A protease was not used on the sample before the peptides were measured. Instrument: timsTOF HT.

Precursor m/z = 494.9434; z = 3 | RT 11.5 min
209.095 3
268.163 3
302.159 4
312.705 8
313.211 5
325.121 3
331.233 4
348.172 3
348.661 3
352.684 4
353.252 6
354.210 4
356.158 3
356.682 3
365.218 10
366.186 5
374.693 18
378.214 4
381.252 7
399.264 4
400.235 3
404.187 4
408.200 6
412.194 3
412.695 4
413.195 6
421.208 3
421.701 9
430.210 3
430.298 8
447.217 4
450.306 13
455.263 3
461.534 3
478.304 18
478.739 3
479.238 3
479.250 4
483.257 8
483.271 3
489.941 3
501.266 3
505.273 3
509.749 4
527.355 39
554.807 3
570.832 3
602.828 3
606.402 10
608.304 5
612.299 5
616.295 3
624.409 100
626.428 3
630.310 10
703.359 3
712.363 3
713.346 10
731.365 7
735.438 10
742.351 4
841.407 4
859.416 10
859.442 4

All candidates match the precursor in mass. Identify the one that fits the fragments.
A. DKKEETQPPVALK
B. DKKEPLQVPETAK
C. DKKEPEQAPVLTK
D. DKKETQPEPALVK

Choose A, DKKEETQPPVALK. The b and y ions that match come to 12 for A, 1 for B, 1 for C and 4 for D.

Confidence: high
Interpreted peaks:
* 268.163 = internal-PVA
* 312.705 = y6++
* 331.233 = y3
* 354.210 = b3-H2O
* 365.218 = internal-PPVA
* 366.186 = b6++
* 381.252 = internal-PVAL
* 421.208 = b7-H2O++
* 421.701 = b7-NH3++
* 430.210 = b7++
* 430.298 = y4
* 478.304 = internal-PPVAL
* 478.739 = b8++
* 479.238 = b8++ iso1
* 483.257 = b4-H2O
* 483.271 = y9-NH3++
* 501.266 = b4
* 527.355 = y5
* 612.299 = b5-H2O
* 624.409 = y6
* 630.310 = b5
* 703.359 = a6
* 713.346 = b6-H2O
* 731.365 = b6
* 735.438 = y7-NH3
* 841.407 = b7-H2O
* 859.416 = b7